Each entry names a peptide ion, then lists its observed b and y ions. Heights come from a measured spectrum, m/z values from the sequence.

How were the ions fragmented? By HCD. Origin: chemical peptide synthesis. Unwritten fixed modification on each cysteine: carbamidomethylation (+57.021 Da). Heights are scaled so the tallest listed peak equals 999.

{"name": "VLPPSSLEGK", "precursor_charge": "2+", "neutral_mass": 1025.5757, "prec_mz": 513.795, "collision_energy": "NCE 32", "moz": [147.113,204.134,213.160,359.193,407.719,533.293,620.325,717.378,814.430], "rel_int": [20,60,80,120,999,10,40,230,320], "annotation": ["y1","y2","b2","y7^2","y8^2","y5","y6","y7","y8"]}

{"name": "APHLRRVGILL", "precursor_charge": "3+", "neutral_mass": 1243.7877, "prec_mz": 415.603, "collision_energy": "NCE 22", "moz": [132.102,169.097,245.186,470.327,500.812,538.856,557.354,587.383], "rel_int": [230,30,40,20,509,200,999,180], "annotation": ["y1","b2","y2","y8^2","b9^2","y9^2","b10^2","y10^2"]}

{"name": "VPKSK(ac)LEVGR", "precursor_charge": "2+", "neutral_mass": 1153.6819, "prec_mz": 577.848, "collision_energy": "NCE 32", "moz": [175.119,197.128,232.140,325.223,331.209,460.251,479.788,528.314,573.336,743.441,824.488,830.473,958.568,1055.621], "rel_int": [30,40,20,30,40,40,220,999,70,60,20,330,190,50], "annotation": ["y1","b2","y2","b3","y3","y4","y8^2","y9^2","y5","y6","b7","y7","y8","y9"]}

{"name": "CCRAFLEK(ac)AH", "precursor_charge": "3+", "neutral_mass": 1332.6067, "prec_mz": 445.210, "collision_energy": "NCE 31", "moz": [156.077,227.114,239.088,263.635,274.607,320.177,321.069,348.141,397.219,469.205,477.170,507.280,526.262,548.207,587.295,639.346,695.275,786.414,808.359,937.402], "rel_int": [999,579,310,10,190,70,30,100,430,10,260,130,659,470,190,360,669,60,110,60], "annotation": ["y1","y2","b3^2","y4^2","b4^2","y5^2","b2","b5^2","y3","b7^2","b3","y8^2","y4","b4","y9^2","y5","b5","y6","b6","b7"]}

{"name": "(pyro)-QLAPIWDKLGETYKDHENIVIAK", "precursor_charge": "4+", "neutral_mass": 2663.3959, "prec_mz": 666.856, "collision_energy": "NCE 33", "moz": [147.113,218.150,225.123,296.160,331.234,393.213,430.302,462.269,468.253,506.297,519.783,539.614,543.386,577.309,583.830,620.007,657.429,658.349,665.362,692.377,708.013,715.886,720.376,758.071,780.407,786.472,790.422,808.918,814.101,865.460,923.531,929.507,935.499,987.021,1038.558,1080.060,1136.602,1166.653], "rel_int": [280,320,90,60,190,120,110,110,20,80,60,40,40,30,50,140,100,210,90,60,20,150,999,390,50,90,559,490,80,250,70,130,30,110,70,130,30,30], "annotation": ["y1","y2","b2","b3","y3","b4","y4","y8^2","b8^2","b5","y9^2","y14^3","y5","y15^3","y10^2","y16^3","y6","y17^3","y11^2","b6","b18^3","y12^2","y18^3","y19^3","y13^2","y7","y20^3","y14^2","y21^3","y15^2","y8","y16^2","b8","y17^2","y9","y18^2","y19^2","y10"]}